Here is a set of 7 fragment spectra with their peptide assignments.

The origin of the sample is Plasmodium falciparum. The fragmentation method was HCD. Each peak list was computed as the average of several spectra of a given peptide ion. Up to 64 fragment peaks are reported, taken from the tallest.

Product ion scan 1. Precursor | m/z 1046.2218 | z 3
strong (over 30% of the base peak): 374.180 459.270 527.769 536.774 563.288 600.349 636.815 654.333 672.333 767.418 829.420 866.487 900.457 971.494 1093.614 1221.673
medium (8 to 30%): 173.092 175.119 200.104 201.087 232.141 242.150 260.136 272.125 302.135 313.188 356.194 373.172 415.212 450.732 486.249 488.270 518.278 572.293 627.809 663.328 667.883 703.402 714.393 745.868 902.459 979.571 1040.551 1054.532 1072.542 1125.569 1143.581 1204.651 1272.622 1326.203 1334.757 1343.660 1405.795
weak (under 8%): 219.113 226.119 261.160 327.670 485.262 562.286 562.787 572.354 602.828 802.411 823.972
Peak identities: y1 (175.119), y2 (232.141), y6 (654.333), y6^2 (327.670), y7 (767.418), y8 (866.487), y9 (979.571), y10 (1093.614), y11 (1221.673), y12 (1334.757), y12^2 (667.883), y13 (1405.795), y13^2 (703.402), y15^2 (823.972), b1 (260.136), b2 (374.180), b4 (600.349), b5 (714.393), b6 (829.420), b7 (900.457), b8 (971.494), b9 (1072.542), b10 (1143.581), b11 (1272.622), b12 (1343.660), y11-NH3 (1204.651), y11-NH3^2 (602.828), b9-H2O (1054.532), b10-H2O (1125.569), a3 (459.270), a4 (572.354), precursor-NH3^3 (1040.551), AT internal (173.092), QA internal (200.104), AE internal (201.087), AF internal (219.113), LQ internal (242.150), FL internal (261.160), AEA internal (272.125), TAE internal (302.135), LQA internal (313.188), LQN internal (356.194), ATAE internal (373.172)
Assignment: [iTRAQ4plex]-DNILNDAATAEAFLQALQNLVLHEGVGR [99%]

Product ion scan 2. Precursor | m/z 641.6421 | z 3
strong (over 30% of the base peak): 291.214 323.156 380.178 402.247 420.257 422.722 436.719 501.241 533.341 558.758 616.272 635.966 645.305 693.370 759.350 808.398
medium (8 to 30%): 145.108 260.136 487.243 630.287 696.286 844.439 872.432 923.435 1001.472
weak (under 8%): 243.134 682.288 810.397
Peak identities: y1 (291.214), y2 (420.257), y3 (533.341), y4 (693.370), y5 (808.398), b1 (260.136), b4 (645.305), b4^2 (323.156), b5 (759.350), b5^2 (380.178), b6 (872.432), b6^2 (436.719), b7 (1001.472), b7^2 (501.241), y2-H2O (402.247), a6 (844.439), precursor-NH3^3 (635.966), LE internal (243.134), whole tag (145.108)
Assignment: [iTRAQ4plex]-DRNDNLENDC[Carbamidomethyl]IEK[iTRAQ4plex] [99%]

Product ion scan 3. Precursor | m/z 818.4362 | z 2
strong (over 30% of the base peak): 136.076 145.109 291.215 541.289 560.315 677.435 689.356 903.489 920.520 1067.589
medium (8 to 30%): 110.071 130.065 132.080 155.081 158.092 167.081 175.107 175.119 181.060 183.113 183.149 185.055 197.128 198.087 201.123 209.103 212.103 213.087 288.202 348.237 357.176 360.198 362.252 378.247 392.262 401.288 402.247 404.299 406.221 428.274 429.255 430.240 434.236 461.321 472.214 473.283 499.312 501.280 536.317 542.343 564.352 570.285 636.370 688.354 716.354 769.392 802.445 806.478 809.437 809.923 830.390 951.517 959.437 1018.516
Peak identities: y1 (175.119), y2 (288.202), y3 (401.288), y4 (564.352), y5 (677.435), y6 (806.478), y7 (920.520), y8 (1067.589), b2 (406.221), b4 (716.354), b5 (830.390), b6 (959.437), y1-NH3 (158.092), y7-NH3 (903.489), a3 (541.289), a4 (688.354), precursor-H2O^2 (809.437), precursor-NH3^2 (809.923), NEL internal (357.176), immonium Y (136.076), whole tag (145.109)
Assignment: [iTRAQ4plex]-FNYFNELYLIR [99%]

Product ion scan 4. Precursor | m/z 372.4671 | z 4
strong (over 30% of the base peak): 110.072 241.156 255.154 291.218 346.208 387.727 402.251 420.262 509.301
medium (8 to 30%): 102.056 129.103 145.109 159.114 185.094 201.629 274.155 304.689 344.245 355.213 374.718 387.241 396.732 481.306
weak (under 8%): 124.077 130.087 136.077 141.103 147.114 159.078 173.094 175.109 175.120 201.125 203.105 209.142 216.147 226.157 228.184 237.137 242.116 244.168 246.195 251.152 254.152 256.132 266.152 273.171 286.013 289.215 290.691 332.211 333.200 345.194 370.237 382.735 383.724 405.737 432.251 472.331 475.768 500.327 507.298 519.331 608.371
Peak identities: y1 (291.218), y2 (420.262), y3 (519.331), b1 (216.147), b2 (273.171), b4 (509.301), b4^2 (255.154), b5 (608.371), b5^2 (304.689), b6^2 (355.213), b7^2 (405.737), y2-H2O (402.251), y2-H2O^2 (201.629), b6-H2O^2 (346.208), b7-H2O^2 (396.732), b8-H2O^2 (432.251), b9-H2O^2 (475.768), a3 (344.245), a4 (481.306), AS internal (159.078), TA internal (173.094), TT-CO internal (175.109), TT-H2O internal (185.094), VT internal (201.125), TT internal (203.105), VH-CO internal (209.142), VH internal (237.137), immonium E (102.056), immonium H (110.072), whole tag (145.109)
Assignment: [iTRAQ4plex]-AGVHVTTASVEK[iTRAQ4plex] [99%]

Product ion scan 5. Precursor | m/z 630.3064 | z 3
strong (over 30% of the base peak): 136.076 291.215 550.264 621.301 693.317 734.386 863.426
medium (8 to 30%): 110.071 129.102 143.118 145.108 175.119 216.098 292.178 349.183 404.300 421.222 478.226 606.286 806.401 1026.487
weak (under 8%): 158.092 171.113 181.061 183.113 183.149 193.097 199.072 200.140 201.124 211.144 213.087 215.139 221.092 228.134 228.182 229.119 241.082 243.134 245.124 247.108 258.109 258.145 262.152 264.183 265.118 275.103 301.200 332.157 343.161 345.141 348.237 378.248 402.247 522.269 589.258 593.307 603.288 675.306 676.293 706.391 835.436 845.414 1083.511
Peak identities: y1 (175.119), y2 (262.152), y3 (349.183), y4 (478.226), y5 (606.286), y6 (693.317), y7 (806.401), b1 (292.178), b2 (421.222), b3 (550.264), b4 (621.301), b5 (734.386), b6 (863.426), b7 (1026.487), b8 (1083.511), y1-NH3 (158.092), y2-NH3 (245.124), y3-NH3 (332.157), y5-NH3 (589.258), y6-H2O (675.306), y6-NH3 (676.293), b4-H2O (603.288), b6-H2O (845.414), a1 (264.183), a3 (522.269), a4 (593.307), a5 (706.391), a6 (835.436), GI-CO internal (143.118), GI internal (171.113), IS-H2O internal (183.113), YG-CO internal (193.097), IS internal (201.124), LE-CO internal (215.139), SQ internal (216.098), YG internal (221.092), LE internal (243.134), QE internal (258.109), GIS internal (258.145), SQE internal (345.141), immonium Y (136.076), whole tag (145.108)
Assignment: [iTRAQ4plex]-FEEALEYGISQESSR [99%]

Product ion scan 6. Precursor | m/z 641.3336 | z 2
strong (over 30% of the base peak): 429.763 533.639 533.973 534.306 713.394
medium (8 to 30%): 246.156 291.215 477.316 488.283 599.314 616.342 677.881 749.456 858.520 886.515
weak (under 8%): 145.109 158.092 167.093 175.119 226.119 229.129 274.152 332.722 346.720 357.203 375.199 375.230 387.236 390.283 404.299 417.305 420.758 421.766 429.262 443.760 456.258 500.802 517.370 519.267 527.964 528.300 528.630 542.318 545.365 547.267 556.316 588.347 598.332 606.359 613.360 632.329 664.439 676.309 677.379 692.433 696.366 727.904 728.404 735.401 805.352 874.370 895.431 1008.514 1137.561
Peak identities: y1 (291.215), y2 (390.283), y3 (477.316), y4 (606.359), y5 (735.401), y6 (895.431), y7 (1008.514), b1 (274.152), b2 (387.236), b3 (547.267), b4 (676.309), b5 (805.352), y4-H2O (588.347), b6-H2O (874.370), a1 (246.156), a3 (519.267), precursor-H2O^2 (632.329), whole tag (145.109)
Assignment: [iTRAQ4plex]-ELC[Carbamidomethyl]EESVK[iTRAQ4plex] [90%]

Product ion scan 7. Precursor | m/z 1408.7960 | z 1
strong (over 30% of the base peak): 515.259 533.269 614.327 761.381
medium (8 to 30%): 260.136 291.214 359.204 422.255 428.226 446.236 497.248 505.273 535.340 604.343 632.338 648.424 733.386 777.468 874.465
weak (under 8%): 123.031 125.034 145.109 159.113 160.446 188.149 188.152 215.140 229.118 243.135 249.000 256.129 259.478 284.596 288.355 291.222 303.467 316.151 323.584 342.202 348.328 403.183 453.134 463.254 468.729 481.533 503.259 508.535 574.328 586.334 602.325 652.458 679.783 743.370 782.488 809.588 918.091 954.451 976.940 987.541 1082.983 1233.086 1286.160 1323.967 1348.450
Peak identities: y1 (291.214), y2 (422.255), y3 (535.340), y4 (648.424), y5 (777.468), b1 (260.136), b2 (359.204), b3 (446.236), b4 (533.269), b5 (632.338), b6 (761.381), b7 (874.465), b8 (987.541), b5-H2O (614.327), b6-H2O (743.370), a4 (505.273), a5 (604.343), a6 (733.386), EL-CO internal (215.140), VE internal (229.118), EL internal (243.135), SVE internal (316.151), VEL internal (342.202), SSVE internal (403.183), whole tag (145.109)
Assignment: [iTRAQ4plex]-DVSSVELLMK[iTRAQ4plex] [99%]